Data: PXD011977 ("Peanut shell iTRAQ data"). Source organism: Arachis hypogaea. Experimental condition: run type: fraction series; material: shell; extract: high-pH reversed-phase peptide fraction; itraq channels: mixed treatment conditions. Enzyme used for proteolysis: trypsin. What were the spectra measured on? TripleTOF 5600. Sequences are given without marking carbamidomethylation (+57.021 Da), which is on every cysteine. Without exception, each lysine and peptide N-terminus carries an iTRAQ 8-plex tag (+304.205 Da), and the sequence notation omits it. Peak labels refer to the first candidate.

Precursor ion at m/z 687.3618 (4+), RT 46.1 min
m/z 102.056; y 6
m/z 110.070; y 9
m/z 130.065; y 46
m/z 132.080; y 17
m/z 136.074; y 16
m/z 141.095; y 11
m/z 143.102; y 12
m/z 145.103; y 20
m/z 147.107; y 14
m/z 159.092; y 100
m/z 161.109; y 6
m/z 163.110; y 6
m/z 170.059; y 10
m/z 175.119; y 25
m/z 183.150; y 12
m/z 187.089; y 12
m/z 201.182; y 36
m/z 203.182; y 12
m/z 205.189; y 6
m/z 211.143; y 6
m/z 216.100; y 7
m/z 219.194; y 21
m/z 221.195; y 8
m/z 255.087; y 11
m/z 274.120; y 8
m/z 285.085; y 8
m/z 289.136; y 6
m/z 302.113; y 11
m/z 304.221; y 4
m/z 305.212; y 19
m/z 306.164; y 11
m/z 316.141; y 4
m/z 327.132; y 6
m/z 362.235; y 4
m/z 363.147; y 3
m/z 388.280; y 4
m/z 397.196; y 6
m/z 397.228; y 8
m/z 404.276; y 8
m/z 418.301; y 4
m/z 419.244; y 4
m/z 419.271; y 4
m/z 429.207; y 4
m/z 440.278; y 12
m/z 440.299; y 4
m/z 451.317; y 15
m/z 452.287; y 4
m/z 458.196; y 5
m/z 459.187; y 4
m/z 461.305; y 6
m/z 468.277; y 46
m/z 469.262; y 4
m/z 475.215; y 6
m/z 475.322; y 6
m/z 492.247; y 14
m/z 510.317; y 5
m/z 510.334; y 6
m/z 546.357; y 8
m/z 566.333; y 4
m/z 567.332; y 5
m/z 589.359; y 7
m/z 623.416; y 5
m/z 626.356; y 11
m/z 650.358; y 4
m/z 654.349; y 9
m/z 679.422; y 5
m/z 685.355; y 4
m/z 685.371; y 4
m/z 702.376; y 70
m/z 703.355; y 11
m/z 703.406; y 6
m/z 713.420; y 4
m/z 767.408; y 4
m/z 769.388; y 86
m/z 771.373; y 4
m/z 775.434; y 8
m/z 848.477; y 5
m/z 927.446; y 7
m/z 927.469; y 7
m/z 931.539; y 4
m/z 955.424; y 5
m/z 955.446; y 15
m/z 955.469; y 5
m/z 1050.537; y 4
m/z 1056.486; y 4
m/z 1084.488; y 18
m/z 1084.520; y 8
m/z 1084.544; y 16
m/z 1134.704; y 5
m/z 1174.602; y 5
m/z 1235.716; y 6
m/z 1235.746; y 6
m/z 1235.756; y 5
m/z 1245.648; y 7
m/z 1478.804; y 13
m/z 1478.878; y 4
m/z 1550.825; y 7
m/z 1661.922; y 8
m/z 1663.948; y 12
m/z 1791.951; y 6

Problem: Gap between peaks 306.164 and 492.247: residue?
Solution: The difference is 186.083, which corresponds to tryptophan (W), residue mass 186.079.

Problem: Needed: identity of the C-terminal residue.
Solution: Arginine, written R.

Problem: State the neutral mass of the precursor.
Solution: Neutral mass: 2745.418 Da; formula: (m/z − 1.00728) × 4.

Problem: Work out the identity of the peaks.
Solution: 102.056: immonium E | 136.074: immonium Y | 159.092: immonium W | 175.119: y1 | 183.150: PI-CO internal | 211.143: PI internal | 274.120: WD-CO internal | 289.136: y2-NH3 | 302.113: WD internal | 305.212: cleaved tag | 306.164: y2 | 440.278: a1 | 468.277: b1 | 475.215: y3-NH3 | 492.247: y3 | 626.356: a2 | 654.349: b2 | 685.355: y5-NH3 | 702.376: y5 | 769.388: b3 | 775.434: y10++ | 927.469: a4 | 955.469: b4 | 1084.488: b5 | 1235.716: y7 | 1478.804: y9 | 1791.951: y12

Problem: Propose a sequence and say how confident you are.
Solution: YWDWELANETKPIWMR, very high

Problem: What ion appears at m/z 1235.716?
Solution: That's y7 at m/z 1235.716, in other words the last 7 residues (TKPIWMR), charge 1+.

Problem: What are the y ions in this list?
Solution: y1, y2, y3, y5, y7, y9, y10 and y12.

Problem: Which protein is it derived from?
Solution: Histidine kinase/HSP90-like ATPase domain-containing protein (Ahy_B05g076766, A0A444Z3X1), residues 336 to 351; number of other genes with the same peptide: 1.